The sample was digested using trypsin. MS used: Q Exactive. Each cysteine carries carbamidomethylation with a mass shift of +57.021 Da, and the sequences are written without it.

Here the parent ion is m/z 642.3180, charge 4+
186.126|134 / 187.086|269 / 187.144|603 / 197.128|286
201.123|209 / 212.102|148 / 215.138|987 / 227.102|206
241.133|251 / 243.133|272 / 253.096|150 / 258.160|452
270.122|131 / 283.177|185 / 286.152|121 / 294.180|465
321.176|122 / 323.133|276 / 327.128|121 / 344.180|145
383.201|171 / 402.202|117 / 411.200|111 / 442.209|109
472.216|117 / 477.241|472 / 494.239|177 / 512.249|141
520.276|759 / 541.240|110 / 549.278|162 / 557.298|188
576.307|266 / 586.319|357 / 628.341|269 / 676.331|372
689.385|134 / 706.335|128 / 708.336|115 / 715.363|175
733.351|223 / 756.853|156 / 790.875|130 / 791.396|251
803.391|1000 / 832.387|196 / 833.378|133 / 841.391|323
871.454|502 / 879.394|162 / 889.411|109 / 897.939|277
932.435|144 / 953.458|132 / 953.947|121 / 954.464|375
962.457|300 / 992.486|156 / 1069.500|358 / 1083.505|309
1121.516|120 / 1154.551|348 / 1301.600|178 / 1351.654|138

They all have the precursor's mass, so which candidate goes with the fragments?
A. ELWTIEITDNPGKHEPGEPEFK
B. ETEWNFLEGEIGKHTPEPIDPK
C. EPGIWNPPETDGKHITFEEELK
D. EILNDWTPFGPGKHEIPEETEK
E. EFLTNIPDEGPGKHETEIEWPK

Candidate A, ELWTIEITDNPGKHEPGEPEFK. b and y ions matched in the spectrum: 15 for A, 0 for B, 3 for C, 1 for D and 0 for E.

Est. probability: 0.99
Ions assigned: 803.391 [y7], 215.138 [a2], 520.276 [y4], 294.180 [y2], 676.331 [y12(2+)], 1069.500 [y9], 841.391 [y15(2+)], 962.457 [y17(2+)], 897.939 [y16(2+)], 243.133 [b2], 733.351 [y13(2+)], 227.102 [internal EP], 832.387 [y15-H2O(2+)], 283.177 [internal PGK], 549.278 [internal PGKHE], 212.102 [internal NP], 344.180 [internal TIE], 932.435 [y8], 512.249 [b4-H2O], 1351.654 [y12], 953.458 [y17-H2O(2+)], 790.875 [y14(2+)], 706.335 [y6], 327.128 [internal DNP], 953.947 [y17-NH3(2+)], 402.202 [y7(2+)], 411.200 [b3-H2O], 889.411 [y16-NH3(2+)]